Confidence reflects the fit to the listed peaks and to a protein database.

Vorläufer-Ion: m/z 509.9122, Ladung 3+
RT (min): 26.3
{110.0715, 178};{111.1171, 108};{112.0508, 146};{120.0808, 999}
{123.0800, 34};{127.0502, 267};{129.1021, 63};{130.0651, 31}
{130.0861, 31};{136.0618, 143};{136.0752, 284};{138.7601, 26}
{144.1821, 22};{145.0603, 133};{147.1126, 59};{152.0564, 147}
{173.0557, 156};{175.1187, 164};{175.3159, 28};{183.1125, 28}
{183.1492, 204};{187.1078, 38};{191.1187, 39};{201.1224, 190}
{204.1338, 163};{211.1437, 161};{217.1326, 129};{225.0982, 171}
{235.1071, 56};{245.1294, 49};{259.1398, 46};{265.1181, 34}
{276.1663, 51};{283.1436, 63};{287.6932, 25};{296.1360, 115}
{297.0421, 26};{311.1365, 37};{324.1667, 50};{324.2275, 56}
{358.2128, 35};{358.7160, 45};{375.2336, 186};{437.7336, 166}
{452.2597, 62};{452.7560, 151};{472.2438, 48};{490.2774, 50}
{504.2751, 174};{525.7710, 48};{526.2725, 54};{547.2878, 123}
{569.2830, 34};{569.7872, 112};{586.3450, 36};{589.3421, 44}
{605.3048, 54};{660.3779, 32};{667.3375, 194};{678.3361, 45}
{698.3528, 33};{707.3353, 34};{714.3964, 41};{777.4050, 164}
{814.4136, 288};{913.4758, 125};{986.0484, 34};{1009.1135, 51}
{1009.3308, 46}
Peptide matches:
  GDFASHVFYEVTR [0.99]
Modified residues: none; Chemical formula: C70H98N18O21; Theoretical neutral mass: 1526.7154 Da; Intensity explained: 53%; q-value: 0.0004; Protein: 4-hydroxy-2-oxoglutarate aldolase/2-dehydro-3-deoxyphosphogluconate aldolase (CCNA_01562, A0A0H3C6Y5); Observed mass: 1526.715 Da
Identified fragments: 110.0715 (immonium H); 120.0808 (immonium F); 136.0752 (immonium Y); 145.0603 (a2); 173.0557 (b2); 175.1187 (y1); 183.1125 (internal VT-H2O); 201.1224 (internal VT); 225.0982 (internal SH); 259.1398 (y2-NH3); 276.1663 (y2); 283.1436 (internal FY-CO); 296.1360 (internal ASH); 311.1365 (internal FY); 324.1667 (internal SHV); 358.2128 (y3-NH3); 375.2336 (y3); 504.2751 (y4); 525.7710 (y8 2+); 526.2725 (y8 2+ isotope); 569.2830 (y9 2+); 667.3375 (y5); 678.3361 (y11 2+); 814.4136 (y6); 913.4758 (y7)

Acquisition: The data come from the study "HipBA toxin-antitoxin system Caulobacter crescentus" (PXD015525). The biological source of the sample is Caulobacter vibrioides NA1000. Sample details: strain: NA1000; material: cells; genotype: wild type; time: exponential phase; medium: PYE; extract: SCX fraction, IMAC phosphopeptide enrichment. The peptides come from proteins digested with trypsin. Peptides were fragmented with HCD and the spectra were recorded on Q Exactive.